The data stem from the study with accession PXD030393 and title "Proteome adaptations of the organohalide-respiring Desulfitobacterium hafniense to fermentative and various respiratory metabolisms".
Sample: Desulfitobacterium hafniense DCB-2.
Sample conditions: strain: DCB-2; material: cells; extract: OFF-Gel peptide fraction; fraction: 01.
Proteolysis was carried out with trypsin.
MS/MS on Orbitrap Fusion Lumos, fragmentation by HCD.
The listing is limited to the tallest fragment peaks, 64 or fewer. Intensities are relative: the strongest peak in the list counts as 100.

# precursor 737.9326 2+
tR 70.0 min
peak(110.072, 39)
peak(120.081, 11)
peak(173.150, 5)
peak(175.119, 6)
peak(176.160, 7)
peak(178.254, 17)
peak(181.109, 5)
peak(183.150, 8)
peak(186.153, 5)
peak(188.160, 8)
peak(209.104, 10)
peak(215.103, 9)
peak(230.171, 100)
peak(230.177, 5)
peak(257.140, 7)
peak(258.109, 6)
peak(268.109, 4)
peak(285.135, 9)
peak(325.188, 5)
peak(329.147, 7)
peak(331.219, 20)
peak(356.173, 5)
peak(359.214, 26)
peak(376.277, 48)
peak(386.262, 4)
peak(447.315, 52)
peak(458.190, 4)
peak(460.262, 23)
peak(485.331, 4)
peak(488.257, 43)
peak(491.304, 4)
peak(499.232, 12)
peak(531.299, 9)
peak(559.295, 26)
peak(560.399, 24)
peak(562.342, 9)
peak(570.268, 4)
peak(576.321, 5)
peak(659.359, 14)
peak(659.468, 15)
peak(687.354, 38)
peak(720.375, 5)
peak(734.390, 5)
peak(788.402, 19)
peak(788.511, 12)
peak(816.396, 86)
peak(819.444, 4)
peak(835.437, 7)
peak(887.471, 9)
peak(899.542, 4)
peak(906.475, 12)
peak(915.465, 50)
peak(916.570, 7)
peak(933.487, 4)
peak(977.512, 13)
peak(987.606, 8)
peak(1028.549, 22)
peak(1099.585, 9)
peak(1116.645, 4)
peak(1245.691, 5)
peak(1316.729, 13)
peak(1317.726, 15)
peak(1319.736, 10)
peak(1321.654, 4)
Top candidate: [TMT6plex]-Q[Deamidated]EAQEVIAK[TMT6plex]
Estimated confidence: almost certain
Close rivals: none found
Molecular formula: C59[13C]8H113N13[15N]2O21 | Backbone bonds with an ion: 8 of 8 | Precursor neutral mass: 1473.851 Da | Order taken from the database: none
Peak labels:
376.277: y1
447.315: y2
560.399: y3
659.468: y4
788.511: y5
916.570: y6
987.606: y7
1116.645: y8
359.214: b1
488.257: b2
559.295: b3
687.354: b4
816.396: b5
915.465: b6
1028.549: b7
1099.585: b8
899.542: y6-NH3
331.219: a1
460.262: a2
531.299: a3
659.359: a4
788.402: a5
887.471: a6
258.109: int QE
329.147: int EAQ
458.190: int EAQE
230.171: intact tag